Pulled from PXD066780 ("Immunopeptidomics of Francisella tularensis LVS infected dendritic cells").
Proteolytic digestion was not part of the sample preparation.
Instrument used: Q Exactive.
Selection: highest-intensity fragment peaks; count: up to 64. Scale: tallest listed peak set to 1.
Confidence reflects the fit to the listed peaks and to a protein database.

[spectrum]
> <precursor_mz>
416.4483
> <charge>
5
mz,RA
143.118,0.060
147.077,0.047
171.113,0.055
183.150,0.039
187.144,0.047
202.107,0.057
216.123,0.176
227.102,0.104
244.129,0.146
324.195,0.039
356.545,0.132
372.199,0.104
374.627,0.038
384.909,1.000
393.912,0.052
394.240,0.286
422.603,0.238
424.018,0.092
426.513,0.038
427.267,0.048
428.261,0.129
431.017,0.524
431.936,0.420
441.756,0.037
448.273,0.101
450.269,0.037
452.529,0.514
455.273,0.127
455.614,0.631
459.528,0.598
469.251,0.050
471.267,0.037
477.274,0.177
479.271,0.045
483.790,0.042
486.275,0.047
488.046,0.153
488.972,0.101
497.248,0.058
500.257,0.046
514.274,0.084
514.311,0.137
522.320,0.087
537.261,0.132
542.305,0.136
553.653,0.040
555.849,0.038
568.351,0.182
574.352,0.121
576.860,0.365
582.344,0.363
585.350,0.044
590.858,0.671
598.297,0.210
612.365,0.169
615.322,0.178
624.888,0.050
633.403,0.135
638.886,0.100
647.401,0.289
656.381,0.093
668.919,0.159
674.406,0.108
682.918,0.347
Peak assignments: 143.118 is a2, 147.077 is y1, 171.113 is b2, 227.102 is y2-NH3, 244.129 is y2, 324.195 is b8 3+, 356.545 is b9 3+, 372.199 is internal-TRN, 394.240 is b10 3+, 428.261 is internal-AVTR, 431.936 is b11 3+, 441.756 is b7-NH3 2+, 450.269 is b7 2+, 455.614 is b12 3+, 469.251 is internal-TRNP, 471.267 is internal-VTRN, 477.274 is b8-NH3 2+, 497.248 is y4-NH3, 514.274 is y4, 522.320 is b14 3+, 574.352 is b15 3+, 582.344 is b10-NH3 2+, 590.858 is b10 2+, 598.297 is y5-NH3, 612.365 is b16 3+, 615.322 is y5, 638.886 is b11-NH3 2+, 647.401 is b11 2+, 674.406 is b12-NH3 2+, 682.918 is b12 2+
Putative peptide: VARYRPRAPIIAVTRNPQ - secure, 99%
Calculated monoisotopic mass: 2077.2021 Da
Precursor error: +1.4 ppm
Explained intensity: 48%
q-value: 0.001
Protein: Pyruvate kinase PKM (Pkm, P52480)
Location: 441-458
Protein's organism: Mus musculus
Neutral mass: 2077.205 Da